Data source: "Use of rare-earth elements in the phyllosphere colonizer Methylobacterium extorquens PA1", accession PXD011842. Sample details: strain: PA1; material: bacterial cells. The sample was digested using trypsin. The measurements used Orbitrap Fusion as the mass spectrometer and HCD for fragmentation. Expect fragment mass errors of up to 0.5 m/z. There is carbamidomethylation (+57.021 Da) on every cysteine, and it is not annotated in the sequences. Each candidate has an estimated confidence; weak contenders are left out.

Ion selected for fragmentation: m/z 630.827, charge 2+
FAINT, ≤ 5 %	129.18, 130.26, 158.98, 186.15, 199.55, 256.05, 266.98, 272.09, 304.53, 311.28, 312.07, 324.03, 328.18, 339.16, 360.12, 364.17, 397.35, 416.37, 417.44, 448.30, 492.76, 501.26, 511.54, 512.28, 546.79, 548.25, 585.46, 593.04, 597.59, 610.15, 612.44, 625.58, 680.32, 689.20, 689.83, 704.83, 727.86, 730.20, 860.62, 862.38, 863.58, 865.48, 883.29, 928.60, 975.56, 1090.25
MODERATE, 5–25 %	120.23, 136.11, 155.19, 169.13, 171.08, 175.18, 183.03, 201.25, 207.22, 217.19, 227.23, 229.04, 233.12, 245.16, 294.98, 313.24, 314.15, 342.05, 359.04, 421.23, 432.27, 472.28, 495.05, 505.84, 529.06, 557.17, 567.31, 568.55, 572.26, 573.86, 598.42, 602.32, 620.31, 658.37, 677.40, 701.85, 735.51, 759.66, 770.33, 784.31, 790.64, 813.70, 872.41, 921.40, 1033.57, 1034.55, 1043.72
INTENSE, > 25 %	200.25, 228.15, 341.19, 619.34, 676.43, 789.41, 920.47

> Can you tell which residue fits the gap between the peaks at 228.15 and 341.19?
Observed difference: 113.04. Matching residue: leucine or isoleucine (L/I). Residue mass: 113.08.

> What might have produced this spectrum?
NILMIGPTGCGK, 99%

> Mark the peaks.
676.43 is y(7); 200.25 is a(2); 228.15 is b(2); 341.19 is b(3); 789.41 is y(8); 619.34 is y(6); 920.47 is y(9); 472.28 is b(4); 1033.57 is y(10); 677.40 is y(7) isotope; 1034.55 is y(10) isotope; 421.23 is y(4); 313.24 is a(3); 921.40 is y(9) isotope; 658.37 is y(7)-H2O; 620.31 is y(6) isotope; 567.31 is b(5)-H2O; 602.32 is y(6)-NH3; 585.46 is b(5); 129.18 is y(1)-H2O; 364.17 is y(3); 186.15 is y(2)-H2O

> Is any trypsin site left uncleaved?
Zero missed sites.

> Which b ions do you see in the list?
b2, b3, b4 and b5.

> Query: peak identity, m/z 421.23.
For m/z 421.23, the assignment is y(4): the last 4 residues (GCGK), charge 1+.

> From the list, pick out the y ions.
y3, y4, y6, y7, y8, y9 and y10.